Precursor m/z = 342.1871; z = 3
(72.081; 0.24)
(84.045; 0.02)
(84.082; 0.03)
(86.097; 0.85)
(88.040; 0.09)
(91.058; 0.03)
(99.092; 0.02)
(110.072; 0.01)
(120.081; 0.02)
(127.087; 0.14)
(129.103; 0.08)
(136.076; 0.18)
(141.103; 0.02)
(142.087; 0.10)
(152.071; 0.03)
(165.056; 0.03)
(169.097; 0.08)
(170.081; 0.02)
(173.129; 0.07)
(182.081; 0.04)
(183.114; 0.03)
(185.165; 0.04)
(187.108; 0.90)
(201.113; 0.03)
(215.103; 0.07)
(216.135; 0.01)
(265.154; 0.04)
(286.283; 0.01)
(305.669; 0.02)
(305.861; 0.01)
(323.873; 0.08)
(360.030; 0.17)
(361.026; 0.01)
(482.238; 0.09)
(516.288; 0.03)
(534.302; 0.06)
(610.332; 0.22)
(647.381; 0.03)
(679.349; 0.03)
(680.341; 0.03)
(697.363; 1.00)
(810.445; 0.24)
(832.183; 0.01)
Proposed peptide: DVISKRSGY
Confidence: firm
Modified residues: none
Molecular formula: C44H73N13O15
Precursor error: +4.4 ppm
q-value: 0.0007
From protein: Coenzyme Q-binding protein COQ10 homolog B, mitochondrial (COQ10B, Q9H8M1)
Position in protein: 112-120
Neutral mass: 1023.539 Da
Residues the ladder does not order: D1-V2, R6-G8
Ions assigned:
* 72.081 = immonium V
* 84.082 = immonium K-NH3
* 86.097 = immonium L/I
* 88.040 = a1+
* 136.076 = immonium Y
* 182.081 = y1+
* 187.108 = a2+
* 215.103 = b2+
* 216.135 = internal-SK
* 305.669 = y5++
* 482.238 = y4+
* 610.332 = y5+
* 679.349 = y6-H2O+
* 680.341 = y6-NH3+
* 697.363 = y6+
* 810.445 = y7+

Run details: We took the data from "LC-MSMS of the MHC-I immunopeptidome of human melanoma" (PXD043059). Origin (species): Homo sapiens. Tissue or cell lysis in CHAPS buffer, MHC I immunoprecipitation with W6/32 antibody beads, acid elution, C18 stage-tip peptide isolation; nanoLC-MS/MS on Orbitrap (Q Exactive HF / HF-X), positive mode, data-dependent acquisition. Conditions of this sample: extract: MHC class I immunoprecipitated peptides. No digest: the peptides were measured without adding a protease.